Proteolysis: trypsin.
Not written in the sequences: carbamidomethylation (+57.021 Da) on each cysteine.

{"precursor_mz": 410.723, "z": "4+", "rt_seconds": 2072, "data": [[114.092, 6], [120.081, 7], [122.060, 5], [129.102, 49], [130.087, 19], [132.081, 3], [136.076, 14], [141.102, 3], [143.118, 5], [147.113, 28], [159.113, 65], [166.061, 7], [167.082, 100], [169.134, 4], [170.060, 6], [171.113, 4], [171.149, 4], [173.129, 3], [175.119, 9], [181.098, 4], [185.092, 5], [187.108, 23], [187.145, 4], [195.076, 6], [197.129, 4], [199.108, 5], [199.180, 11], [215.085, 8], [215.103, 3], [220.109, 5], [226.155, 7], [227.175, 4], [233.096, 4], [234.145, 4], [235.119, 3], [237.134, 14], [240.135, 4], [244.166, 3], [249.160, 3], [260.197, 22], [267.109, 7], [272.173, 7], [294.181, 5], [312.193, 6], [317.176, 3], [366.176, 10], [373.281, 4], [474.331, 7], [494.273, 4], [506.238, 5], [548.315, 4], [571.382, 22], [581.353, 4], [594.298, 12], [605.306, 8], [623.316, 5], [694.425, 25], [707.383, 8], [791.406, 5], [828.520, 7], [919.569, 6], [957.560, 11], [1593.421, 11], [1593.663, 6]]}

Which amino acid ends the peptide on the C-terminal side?
Lysine, K.

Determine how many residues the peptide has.
It contains 14 residues.

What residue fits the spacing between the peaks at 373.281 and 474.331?
Between the peaks lies a gap of 101.050, matching threonine (T), for which the residue mass is 101.048.

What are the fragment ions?
  147.113 y1
  260.197 y2
  373.281 y3
  187.145 y3++
  474.331 y4
  571.382 y5
  828.520 y7
  957.560 y8
  129.102 y1-H2O
  130.087 y1-NH3
  233.096 a2

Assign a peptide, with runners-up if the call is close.
1. EMSVVHEKEPTILK [very high]